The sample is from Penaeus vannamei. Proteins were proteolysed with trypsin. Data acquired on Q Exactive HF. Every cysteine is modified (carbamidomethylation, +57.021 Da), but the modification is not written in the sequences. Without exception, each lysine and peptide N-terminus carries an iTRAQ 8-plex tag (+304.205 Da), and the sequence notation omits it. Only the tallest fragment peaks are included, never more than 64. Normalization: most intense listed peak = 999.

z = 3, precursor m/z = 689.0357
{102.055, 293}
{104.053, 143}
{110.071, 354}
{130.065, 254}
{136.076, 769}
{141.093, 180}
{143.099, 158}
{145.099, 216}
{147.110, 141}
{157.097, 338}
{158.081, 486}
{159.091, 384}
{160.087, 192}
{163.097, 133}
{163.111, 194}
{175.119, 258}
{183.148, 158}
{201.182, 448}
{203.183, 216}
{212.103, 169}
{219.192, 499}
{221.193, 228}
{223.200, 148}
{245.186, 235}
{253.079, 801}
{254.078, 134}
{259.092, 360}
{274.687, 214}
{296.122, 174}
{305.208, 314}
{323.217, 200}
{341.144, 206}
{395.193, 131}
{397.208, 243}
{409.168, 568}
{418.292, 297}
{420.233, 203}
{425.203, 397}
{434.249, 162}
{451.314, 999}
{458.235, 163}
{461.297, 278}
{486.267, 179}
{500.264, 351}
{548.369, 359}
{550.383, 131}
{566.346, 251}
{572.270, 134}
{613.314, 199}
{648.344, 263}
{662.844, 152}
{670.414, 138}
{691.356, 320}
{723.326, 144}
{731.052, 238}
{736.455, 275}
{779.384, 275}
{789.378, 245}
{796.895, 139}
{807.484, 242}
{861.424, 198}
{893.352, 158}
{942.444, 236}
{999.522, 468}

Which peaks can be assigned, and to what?
245.186 -> y(2) +LL, 789.378 -> b(4), 395.193 -> b(4)^2+, 999.522 -> b(6) +PI, 500.264 -> b(6)^2+, 613.314 -> b(8)^2+ +PE, 662.844 -> b(9)^2+ +V, 691.356 -> b(10)^2+ +G, 796.895 -> b(12)^2+ +PN, 861.424 -> b(13)^2+ +E, 102.055 -> imm E, 104.053 -> imm M, 110.071 -> imm H

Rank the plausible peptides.
1. MESHPIPEVGPNEVLL (0.99)

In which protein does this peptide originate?
Sorbitol dehydrogenase (C7M84_011997, A0A3R7SPP5), residues 15 to 30.

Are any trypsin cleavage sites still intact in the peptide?
None were missed.

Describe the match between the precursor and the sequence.
Computed m/z 689.0362, giving -0.8 ppm error.

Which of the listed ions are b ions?
b4, b6, b8, b9, b10, b12 and b13.